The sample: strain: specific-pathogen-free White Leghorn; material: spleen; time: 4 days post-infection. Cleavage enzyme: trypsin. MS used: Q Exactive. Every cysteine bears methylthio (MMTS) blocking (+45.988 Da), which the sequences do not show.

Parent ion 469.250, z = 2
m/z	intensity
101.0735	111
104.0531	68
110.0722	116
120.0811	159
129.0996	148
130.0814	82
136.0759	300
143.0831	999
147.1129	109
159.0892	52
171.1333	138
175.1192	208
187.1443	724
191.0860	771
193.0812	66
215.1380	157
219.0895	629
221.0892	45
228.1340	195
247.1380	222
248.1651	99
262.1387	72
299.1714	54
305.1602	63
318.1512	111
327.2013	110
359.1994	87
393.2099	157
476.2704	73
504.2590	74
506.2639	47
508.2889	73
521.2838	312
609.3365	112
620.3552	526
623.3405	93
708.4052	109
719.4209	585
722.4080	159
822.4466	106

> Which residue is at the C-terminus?
The residue is arginine (R).

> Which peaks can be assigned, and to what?
y1 (175.1192); y4 (521.2838); y5 (620.3552); y6 (719.4209); b3 (318.1512); y2-NH3 (305.1602); y4-NH3 (504.2590); a2 (191.0860); VQA internal (299.1714); VVQ internal (327.2013); immonium M (104.0531); immonium F (120.0811)

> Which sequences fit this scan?
SMVVQAFR
Confidence: near certain

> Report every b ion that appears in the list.
b3.

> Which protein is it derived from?
Asparagine--tRNA ligase, cytoplasmic (NARS, A0A8V0Y952), residues 263 to 270 (not unique: other genes encoding it, 1).

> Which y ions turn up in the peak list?
y1, y4, y5 and y6.